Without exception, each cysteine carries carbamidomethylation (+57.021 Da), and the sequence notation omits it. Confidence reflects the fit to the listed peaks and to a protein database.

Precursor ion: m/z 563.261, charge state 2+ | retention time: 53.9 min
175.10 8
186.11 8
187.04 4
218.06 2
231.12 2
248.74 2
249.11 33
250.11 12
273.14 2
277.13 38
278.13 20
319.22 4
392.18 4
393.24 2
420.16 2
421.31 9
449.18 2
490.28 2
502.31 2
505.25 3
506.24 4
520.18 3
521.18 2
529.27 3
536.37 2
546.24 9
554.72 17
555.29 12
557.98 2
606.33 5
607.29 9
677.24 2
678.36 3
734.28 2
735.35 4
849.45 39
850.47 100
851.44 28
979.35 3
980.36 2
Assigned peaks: 319.22 y3+, 505.25 y4+, 606.33 y5+, 849.45 y8+, 277.13 b2+, 392.18 b3+, 449.18 b4+, 520.18 b5+, 979.35 b9+, 249.11 a2+, 421.31 a4+, 980.36 b9+ 13C
Possible sequences:
#1 FEN(deam)GATWTAK, 98%
Molecular formula: C51H72N12O17
Explained intensity: 36%
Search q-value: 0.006
Protein match: Uncharacterized protein (AB1Y20_008974, A0AB34K2I1)
Species: Prymnesium parvum
Precursor neutral mass: 1124.507 Da
Order taken from the database: F1-E2, T8-A9

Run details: The biological material was derived from Prymnesium parvum. Experimental condition: strain: 12B1; material: lyophilized cell pellet; extract: tryptic peptides (urea/SDS lysate). Protease used: trypsin. Peptides were fragmented with CID and the spectra were recorded on Orbitrap Fusion. Fragments were measured at unit resolution, so match them within 0.5 m/z.